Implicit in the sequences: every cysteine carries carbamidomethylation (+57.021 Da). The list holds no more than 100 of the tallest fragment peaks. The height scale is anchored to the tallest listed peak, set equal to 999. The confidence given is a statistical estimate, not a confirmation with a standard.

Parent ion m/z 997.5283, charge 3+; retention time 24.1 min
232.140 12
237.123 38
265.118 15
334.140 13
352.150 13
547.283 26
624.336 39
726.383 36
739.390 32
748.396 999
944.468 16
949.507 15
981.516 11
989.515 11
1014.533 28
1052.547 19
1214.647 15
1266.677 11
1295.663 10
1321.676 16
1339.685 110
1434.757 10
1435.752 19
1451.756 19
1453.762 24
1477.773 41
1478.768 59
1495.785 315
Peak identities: y6 624.336, b10 1014.533, b12 1214.647, y13 1434.757
First choice: QNKPTGFALGSIEGRVAIHYINPPN(deam)PAK, probability 35%

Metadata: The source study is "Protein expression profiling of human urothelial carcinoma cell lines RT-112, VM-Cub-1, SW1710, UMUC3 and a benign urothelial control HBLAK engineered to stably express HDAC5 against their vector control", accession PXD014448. Sample species: Homo sapiens. Conditions of this sample: strain: UM-UC-3; material: cultured cells; genotype: empty vector control; health: urothelial carcinoma; medium: DMEM GlutaMAX with 10% fetal calf serum. Protease used: trypsin. The fragmentation method was HCD, and the measurements were made on Q Exactive.